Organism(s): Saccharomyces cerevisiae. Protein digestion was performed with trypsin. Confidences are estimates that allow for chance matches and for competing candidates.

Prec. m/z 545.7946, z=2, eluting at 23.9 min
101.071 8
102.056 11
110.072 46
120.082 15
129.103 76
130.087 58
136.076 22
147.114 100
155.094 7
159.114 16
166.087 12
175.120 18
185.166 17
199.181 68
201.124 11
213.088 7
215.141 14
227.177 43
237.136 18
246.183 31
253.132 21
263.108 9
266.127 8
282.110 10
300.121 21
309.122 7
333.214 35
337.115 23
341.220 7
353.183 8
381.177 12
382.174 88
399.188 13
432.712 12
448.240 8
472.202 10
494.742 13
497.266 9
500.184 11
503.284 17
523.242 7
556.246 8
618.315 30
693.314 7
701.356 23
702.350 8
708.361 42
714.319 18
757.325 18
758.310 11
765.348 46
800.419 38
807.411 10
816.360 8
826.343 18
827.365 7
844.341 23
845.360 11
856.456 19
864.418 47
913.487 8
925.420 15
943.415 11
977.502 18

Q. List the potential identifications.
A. ILVM[Oxidation]DAGEVK
ID confidence: high, 90%
Other contenders: IIVM[Oxidation]DAGEVK - very low, 10%
These differ only by I and L, which have the same mass.

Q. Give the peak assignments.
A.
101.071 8 unknown
102.056 11 E immonium
110.072 46 unknown
120.082 15 unknown
129.103 76 y1-H2O
130.087 58 y1-NH3
136.076 22 unknown
147.114 100 y1
155.094 7 unknown
159.114 16 unknown
166.087 12 unknown
175.120 18 unknown
185.166 17 unknown
199.181 68 a2
201.124 11 unknown
213.088 7 unknown
215.141 14 unknown
227.177 43 b2
237.136 18 unknown
246.183 31 y2
253.132 21 unknown
263.108 9 unknown
266.127 8 unknown
282.110 10 unknown
300.121 21 unknown
309.122 7 unknown
333.214 35 unknown
337.115 23 unknown
341.220 7 unknown
353.183 8 unknown
381.177 12 unknown
382.174 88 unknown
399.188 13 unknown
432.712 12 y8^2+
448.240 8 unknown
472.202 10 unknown
494.742 13 unknown
497.266 9 unknown
500.184 11 unknown
503.284 17 y5
523.242 7 unknown
556.246 8 unknown
618.315 30 y6
693.314 7 unknown
701.356 23 unknown
702.350 8 unknown
708.361 42 unknown
714.319 18 unknown
757.325 18 unknown
758.310 11 unknown
765.348 46 y7
800.419 38 y8-CH4SO
807.411 10 unknown
816.360 8 unknown
826.343 18 unknown
827.365 7 unknown
844.341 23 unknown
845.360 11 unknown
856.456 19 unknown
864.418 47 y8
913.487 8 unknown
925.420 15 unknown
943.415 11 unknown
977.502 18 y9

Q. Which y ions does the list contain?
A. y1, y2, y5, y6, y7, y8 and y9.

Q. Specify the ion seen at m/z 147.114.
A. The signal at m/z 147.114 is annotated y1: the last residue (K), charge 1+.